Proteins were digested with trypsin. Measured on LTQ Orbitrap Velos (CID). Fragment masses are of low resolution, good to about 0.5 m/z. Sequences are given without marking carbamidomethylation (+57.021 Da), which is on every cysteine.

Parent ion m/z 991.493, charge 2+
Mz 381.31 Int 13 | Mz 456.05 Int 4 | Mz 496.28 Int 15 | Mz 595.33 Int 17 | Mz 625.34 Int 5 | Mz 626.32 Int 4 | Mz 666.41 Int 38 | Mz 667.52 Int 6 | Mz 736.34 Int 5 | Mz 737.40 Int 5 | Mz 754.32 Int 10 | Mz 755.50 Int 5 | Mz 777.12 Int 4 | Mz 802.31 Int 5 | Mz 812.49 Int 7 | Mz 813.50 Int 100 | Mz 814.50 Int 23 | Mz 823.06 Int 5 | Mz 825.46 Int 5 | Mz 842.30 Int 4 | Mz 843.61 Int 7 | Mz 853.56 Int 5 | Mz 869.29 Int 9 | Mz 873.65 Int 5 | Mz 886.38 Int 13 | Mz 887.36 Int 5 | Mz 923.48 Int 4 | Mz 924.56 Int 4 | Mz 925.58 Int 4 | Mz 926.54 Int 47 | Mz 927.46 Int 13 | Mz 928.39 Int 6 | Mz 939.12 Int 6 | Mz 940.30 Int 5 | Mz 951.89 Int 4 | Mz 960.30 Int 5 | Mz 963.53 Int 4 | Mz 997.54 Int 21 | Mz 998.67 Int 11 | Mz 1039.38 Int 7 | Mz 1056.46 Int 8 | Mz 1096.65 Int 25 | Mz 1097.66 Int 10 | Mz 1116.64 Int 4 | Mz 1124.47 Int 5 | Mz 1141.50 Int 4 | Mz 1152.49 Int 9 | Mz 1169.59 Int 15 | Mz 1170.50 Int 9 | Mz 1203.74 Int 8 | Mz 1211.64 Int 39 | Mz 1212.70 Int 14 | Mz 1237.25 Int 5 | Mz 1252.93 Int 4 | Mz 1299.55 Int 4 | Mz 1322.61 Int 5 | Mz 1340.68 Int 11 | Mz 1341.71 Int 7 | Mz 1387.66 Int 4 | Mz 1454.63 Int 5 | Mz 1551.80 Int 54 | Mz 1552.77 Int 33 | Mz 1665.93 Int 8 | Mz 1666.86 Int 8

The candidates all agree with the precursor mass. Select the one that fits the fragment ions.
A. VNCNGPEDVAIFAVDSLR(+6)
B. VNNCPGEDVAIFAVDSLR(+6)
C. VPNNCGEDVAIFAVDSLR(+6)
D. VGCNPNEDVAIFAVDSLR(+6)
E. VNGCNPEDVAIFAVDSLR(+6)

Answer: D
Tally of matched b and y ions: 14 for A, 14 for B, 14 for C, 17 for D and 15 for E.

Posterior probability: 0.99
Peaks accounted for: 813.50 is y7, 1551.80 is y14, 926.54 is y8, 1211.64 is y11, 666.41 is y6, 1552.77 is y14 13C, 1096.65 is y10, 814.50 is y7 13C, 997.54 is y9, 595.33 is y5, 496.28 is y4, 1169.59 is b11, 1212.70 is y11 13C, 381.31 is y3, 927.46 is y8 13C, 886.38 is b8, 1340.68 is y12, 998.67 is y9 13C, 754.32 is b7-NH3, 1097.66 is y10 13C, 1152.49 is b11-NH3, 1170.50 is b11 13C, 869.29 is b8-NH3, 1665.93 is y15, 1056.46 is b10, 1666.86 is y15 13C, 1039.38 is b10-NH3, 1341.71 is y12 13C, 667.52 is y6 13C, 625.34 is b6-NH3, 887.36 is b8 13C, 755.50 is b7-NH3 13C, 1454.63 is y13, 1299.55 is b12-NH3, 1141.50 is a11, 1387.66 is b13